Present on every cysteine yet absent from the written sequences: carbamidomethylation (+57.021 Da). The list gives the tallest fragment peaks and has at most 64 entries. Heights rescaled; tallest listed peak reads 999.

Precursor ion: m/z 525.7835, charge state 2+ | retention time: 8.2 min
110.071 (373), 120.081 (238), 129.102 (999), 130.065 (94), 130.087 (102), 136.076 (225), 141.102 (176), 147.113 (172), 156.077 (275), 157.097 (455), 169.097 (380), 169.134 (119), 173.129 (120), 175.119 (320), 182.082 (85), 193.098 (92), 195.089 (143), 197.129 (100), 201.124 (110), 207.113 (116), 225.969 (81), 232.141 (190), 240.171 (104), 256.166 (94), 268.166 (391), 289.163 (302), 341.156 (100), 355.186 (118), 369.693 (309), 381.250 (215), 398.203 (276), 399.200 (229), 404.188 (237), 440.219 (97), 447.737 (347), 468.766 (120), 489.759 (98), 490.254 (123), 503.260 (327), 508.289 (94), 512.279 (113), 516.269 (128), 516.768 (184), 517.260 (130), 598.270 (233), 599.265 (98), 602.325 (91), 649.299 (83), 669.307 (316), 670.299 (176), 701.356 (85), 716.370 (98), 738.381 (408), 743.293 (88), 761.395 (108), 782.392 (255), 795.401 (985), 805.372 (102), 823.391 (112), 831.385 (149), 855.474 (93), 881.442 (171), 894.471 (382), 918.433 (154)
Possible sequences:
1. GVVGPEIHDK (99%)
Modified residues: none; Elemental formula: C46H75N13O15; Precursor error: +1.8 ppm; Intensity explained: 41%; Backbone bonds with an ion: 6 of 9; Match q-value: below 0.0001; Observed mass: 1049.552 Da; Order taken from the database: G1-V2, P5-E6, H8-D9
Peaks accounted for:
110.071: H immonium
129.102: a2
130.087: y1-NH3
147.113: y1
157.097: b2
256.166: b3
369.693: y6^2+
398.203: y7^2+
399.200: y3
447.737: y8^2+
512.279: y4
516.768: precursor-H2O^2+
738.381: y6
795.401: y7
894.471: y8

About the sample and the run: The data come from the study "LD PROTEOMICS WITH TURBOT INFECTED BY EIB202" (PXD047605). The analysed material came from Scophthalmus maximus. Experimental condition: material: liver lipid droplets; time: 48 hours post-injection; treatment: PBS injection (control). Protein cleavage by trypsin. How were the spectra acquired? On Q Exactive HF, using HCD.